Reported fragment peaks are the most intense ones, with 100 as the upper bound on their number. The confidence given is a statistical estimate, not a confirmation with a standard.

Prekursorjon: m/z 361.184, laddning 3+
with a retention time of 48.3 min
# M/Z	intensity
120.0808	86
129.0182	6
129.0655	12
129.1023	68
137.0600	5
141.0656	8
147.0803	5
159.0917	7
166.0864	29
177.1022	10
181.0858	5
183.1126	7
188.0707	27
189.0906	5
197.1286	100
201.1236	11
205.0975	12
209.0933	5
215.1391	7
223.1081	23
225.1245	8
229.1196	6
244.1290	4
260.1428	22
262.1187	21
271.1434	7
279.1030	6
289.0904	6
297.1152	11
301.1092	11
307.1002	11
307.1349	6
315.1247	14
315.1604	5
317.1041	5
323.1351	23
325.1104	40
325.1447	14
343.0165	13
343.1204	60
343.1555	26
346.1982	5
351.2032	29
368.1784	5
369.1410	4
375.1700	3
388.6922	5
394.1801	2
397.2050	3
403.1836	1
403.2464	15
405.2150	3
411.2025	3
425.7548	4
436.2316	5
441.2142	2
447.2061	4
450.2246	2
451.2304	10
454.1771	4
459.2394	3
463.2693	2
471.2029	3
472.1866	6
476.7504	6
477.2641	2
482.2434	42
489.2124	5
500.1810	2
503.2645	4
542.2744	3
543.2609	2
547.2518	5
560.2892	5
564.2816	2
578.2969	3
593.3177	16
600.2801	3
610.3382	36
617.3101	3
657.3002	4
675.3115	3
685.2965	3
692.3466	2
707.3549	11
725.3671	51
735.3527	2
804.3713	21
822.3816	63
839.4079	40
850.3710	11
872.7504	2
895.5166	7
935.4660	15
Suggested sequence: ELNDKMKGF, probability 99%
PTMs: none; Formula: C47H76N12O15S; Bond coverage: 8 of 8; Order taken from the database: none
Explained peaks:
  166.0864 y1+
  223.1081 y2+
  351.2032 y3+
  482.2434 y4+
  610.3382 y5+
  725.3671 y6+
  839.4079 y7+
  476.7504 y8++
  205.0975 y2-H2O+
  593.3177 y5-NH3+
  707.3549 y6-H2O+
  822.3816 y7-NH3+
  411.2025 y7-H2O++
  935.4660 y8-NH3+
  225.1245 b2-H2O+
  215.1391 a2+
  375.1700 internal-DKM
  489.2124 internal-NDKM
  503.2645 internal-DKMK
  120.0808 imm(F)

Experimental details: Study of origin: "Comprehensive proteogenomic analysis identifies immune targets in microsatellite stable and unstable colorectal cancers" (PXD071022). The material is from Homo sapiens. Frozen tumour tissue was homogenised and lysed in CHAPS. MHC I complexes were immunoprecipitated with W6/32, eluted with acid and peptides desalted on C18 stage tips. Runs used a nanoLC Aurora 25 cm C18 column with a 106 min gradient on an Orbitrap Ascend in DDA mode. Sample conditions: material: primary tumor tissue (large intestine); clinical group: colorectal adenocarcinoma; extract: HLA class I peptides (W6/32 immunoprecipitation). The workflow contained no protease digestion step. Mass spectrometer: Orbitrap Ascend.